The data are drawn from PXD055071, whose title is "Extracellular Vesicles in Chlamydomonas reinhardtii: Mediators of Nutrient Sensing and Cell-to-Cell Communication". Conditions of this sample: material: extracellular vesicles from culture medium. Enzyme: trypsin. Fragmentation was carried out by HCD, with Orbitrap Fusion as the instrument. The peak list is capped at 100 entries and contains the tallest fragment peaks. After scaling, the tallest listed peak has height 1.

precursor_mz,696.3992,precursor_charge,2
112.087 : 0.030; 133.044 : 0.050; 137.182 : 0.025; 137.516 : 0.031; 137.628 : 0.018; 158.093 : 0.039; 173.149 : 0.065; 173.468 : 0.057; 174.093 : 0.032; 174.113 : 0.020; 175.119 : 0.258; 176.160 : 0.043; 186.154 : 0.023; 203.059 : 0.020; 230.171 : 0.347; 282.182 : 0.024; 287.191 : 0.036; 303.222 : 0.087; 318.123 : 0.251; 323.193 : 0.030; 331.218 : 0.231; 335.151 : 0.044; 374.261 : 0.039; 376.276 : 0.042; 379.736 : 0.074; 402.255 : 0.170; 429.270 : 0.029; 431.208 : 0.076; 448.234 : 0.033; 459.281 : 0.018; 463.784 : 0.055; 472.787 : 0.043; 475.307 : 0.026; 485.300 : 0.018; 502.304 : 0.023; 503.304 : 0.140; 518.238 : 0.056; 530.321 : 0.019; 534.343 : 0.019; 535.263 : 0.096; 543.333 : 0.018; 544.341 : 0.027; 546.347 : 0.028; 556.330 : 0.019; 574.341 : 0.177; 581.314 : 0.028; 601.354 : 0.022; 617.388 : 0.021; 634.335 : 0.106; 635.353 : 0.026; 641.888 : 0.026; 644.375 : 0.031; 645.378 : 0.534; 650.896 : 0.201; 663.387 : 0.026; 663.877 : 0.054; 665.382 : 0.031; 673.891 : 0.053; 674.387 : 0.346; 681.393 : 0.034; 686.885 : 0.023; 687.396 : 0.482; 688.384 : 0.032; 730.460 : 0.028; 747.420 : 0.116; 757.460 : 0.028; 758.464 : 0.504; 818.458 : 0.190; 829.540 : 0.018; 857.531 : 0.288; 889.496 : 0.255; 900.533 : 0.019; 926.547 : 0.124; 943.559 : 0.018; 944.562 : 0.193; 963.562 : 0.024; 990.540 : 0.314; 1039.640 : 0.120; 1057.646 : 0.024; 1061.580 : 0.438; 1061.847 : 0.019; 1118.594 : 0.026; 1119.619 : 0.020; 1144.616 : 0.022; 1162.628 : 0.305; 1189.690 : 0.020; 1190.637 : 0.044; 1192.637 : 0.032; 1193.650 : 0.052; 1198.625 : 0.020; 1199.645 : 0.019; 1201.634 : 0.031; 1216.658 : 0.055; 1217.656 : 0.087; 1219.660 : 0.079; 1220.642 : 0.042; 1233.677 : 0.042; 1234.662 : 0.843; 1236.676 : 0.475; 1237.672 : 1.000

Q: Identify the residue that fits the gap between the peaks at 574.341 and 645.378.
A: The match is alanine (A): gap 71.037, residue mass 71.037.

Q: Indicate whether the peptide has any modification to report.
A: The answer is yes: a TMT 6/10/11-plex tag on the N-terminus and carbamidomethylation on C10.

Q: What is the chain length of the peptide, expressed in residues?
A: 11 residues in total.

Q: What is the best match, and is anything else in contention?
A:
* (+229.16)-TATAAIVSLC(+57.02)R | 99%

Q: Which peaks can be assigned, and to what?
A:
112.087 Imm-R-NH3
133.044 Imm-C(cam)
158.093 y1-NH3
175.119 y1
230.171 tag ion
303.222 a1
318.123 y2-NH3
331.218 b1
335.151 y2
374.261 a2
402.255 b2
431.208 y3-NH3
448.234 y3
475.307 a3
503.304 b3
518.238 y4-NH3
535.263 y4
546.347 a4
556.330 b4-H2O
574.341 b4
617.388 a5
634.335 y5
645.378 b5
687.396 precursor-H2O++
747.420 y6
758.464 b6
818.458 y7
829.540 a7
857.531 b7
889.496 y8
926.547 b8-H2O
944.562 b8
990.540 y9
1039.640 b9-H2O
1057.646 b9
1061.580 y10

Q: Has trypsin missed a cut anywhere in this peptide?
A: No missed cleavages.

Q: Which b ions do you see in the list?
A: b1, b2, b3, b4, b5, b6, b7, b8 and b9.

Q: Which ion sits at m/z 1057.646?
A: You are looking at b9 at m/z 1057.646, which corresponds to the first 9 residues (TATAAIVSL), charge 1+.